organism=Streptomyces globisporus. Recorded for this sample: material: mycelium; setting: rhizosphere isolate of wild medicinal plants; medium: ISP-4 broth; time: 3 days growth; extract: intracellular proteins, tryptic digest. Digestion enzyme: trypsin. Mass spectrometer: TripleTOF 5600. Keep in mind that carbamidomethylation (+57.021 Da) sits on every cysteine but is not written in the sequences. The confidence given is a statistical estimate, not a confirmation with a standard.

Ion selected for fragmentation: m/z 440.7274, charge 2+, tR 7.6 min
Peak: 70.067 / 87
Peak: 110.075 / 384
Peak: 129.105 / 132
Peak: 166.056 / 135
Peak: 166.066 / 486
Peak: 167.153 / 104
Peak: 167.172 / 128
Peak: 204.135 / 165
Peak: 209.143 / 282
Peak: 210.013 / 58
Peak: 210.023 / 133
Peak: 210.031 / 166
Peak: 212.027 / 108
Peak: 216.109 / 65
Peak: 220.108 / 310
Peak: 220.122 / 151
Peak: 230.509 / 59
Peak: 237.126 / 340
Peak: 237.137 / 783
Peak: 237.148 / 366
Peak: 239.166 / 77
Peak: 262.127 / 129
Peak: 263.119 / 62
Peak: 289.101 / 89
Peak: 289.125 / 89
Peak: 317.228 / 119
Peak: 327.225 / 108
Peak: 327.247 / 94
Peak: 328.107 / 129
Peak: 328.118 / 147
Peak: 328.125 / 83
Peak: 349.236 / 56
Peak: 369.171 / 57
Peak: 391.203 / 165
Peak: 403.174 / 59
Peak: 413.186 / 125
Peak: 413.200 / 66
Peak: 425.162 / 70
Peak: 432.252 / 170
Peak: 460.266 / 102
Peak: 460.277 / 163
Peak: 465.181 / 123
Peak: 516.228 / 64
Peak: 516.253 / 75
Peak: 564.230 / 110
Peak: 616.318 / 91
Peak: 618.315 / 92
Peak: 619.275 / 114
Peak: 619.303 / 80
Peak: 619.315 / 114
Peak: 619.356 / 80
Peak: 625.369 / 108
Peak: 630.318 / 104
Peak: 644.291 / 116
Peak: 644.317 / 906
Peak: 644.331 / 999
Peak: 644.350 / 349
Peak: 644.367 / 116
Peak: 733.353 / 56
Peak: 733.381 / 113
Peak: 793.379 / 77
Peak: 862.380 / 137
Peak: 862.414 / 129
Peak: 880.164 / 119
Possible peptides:
  VHPDDLGK (99%)
Elemental formula: C38H61N11O13
Monoisotopic mass: 879.4450 Da
Error: -5.4 ppm
Cleavages seen: 5 of 7
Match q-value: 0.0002
Protein's organism: Streptomyces globisporus
Neutral mass: 879.440 Da
Order not fixed by the main ion series: P3-D4, G7-K8
Fragment ions: 70.067: immonium P | 110.075: immonium H | 129.105: y1-H2O | 204.135: y2 | 209.143: a2 | 216.109: b4-H2O++ | 237.137: b2 | 328.118: internal PDD | 391.203: y7++ | 432.252: y4 | 465.181: internal HPDD | 564.230: b5 | 644.331: y6